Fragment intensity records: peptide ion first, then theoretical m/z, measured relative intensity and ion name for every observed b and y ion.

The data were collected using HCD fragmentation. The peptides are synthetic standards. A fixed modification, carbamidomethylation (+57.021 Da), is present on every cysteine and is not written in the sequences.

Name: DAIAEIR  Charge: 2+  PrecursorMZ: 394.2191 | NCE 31
{488.2827, 100} (y4+)
{601.3668, 41} (y5+)
{288.2030, 40} (y2+)
{417.2456, 17} (y3+)
{187.0713, 16} (b2+)
{175.1190, 13} (y1+)
{300.1554, 3} (b3+)
{301.1870, 2} (y5++)

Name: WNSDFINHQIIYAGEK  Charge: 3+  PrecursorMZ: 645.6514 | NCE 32
{567.2773, 100} (y5+)
{817.9123, 84} (y14++)
{333.1768, 80} (y3+)
{680.3614, 75} (y6+)
{793.4454, 75} (y7+)
{404.2140, 74} (y4+)
{716.8828, 74} (y12++)
{921.5040, 59} (y8+)
{874.9338, 57} (y15++)
{147.1128, 56} (y1+)
{529.7851, 43} (y9++)
{1172.6058, 43} (y10+)
{586.8066, 41} (y10++)
{1058.5629, 38} (y9+)
{774.3963, 36} (y13++)
{643.3486, 30} (y11++)
{301.1295, 23} (b2+)
{276.1554, 18} (y2+)
{766.3701, 10} (b12++)
{1285.6899, 10} (y11+)
{507.7250, 7} (b8++)
{388.1616, 5} (b3+)
{503.1885, 5} (b4+)
{628.2964, 5} (b10++)
{894.9207, 5} (b15++)
{571.7543, 3} (b9++)

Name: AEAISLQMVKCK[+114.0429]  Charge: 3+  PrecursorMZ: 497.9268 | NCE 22
{646.3467, 100} (y10++)
{201.0870, 54} (b2+)
{554.2861, 42} (y8++)
{610.8281, 27} (y9++)
{272.1241, 21} (b3+)
{779.3903, 21} (y5+)
{549.2814, 18} (y3+)
{648.3497, 17} (y4+)
{454.2281, 12} (y6++)
{907.4488, 10} (y6+)
{510.7701, 9} (y7++)
{472.2402, 8} (b5+)
{421.1864, 7} (y2+)
{710.8680, 7} (y11++)
{261.1557, 5} (y1+)
{1107.5649, 4} (y8+)
{390.1988, 3} (y5++)
{585.3243, 3} (b6+)
{713.3828, 3} (b7+)
{1020.5329, 2} (y7+)

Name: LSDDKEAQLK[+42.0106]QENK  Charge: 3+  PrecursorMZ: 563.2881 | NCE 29
{787.8865, 100} (y13++)
{744.3704, 44} (y12++)
{686.8570, 19} (y11++)
{688.3624, 19} (y5+)
{801.4465, 15} (y6+)
{518.2569, 12} (y4+)
{201.1234, 10} (b2+)
{887.4105, 10} (b8+)
{1000.5422, 10} (y8+)
{629.3435, 8} (y10++)
{1129.5848, 7} (y9+)
{261.1557, 6} (y2+)
{390.1983, 4} (y3+)
{401.2269, 4} (y6++)
{929.5051, 4} (y7+)
{147.1128, 3} (y1+)
{759.3519, 3} (b7+)
{344.6848, 1} (y5++)

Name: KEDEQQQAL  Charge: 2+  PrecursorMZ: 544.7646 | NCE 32
{132.1019, 100} (y1+)
{203.1390, 97} (y2+)
{758.3315, 78} (b6+)
{630.2729, 76} (b5+)
{886.3901, 70} (b7+)
{379.6694, 66} (b6++)
{502.2144, 38} (b4+)
{315.6401, 33} (b5++)
{957.4272, 26} (b8+)
{443.6987, 21} (b7++)
{479.2173, 18} (b8++)
{373.1718, 17} (b3+)
{331.1976, 12} (y3+)

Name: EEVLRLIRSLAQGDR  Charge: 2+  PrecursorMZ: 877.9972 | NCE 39
{175.1190, 100} (y1+)
{790.9414, 60} (b14++)
{259.0925, 34} (b2+)
{358.1609, 18} (b3+)
{740.4301, 12} (b6+)
{746.3792, 11} (y7+)
{627.3461, 10} (b5+)
{505.3113, 6} (b8++)
{546.2631, 4} (y5+)
{659.3471, 4} (y6+)
{853.5142, 4} (b7+)
{1465.8485, 4} (b13+)
{1580.8755, 4} (b14+)
{347.1674, 3} (y3+)
{471.2449, 3} (b4+)
{733.4279, 3} (b13++)
{475.2259, 2} (y4+)
{704.9172, 2} (b12++)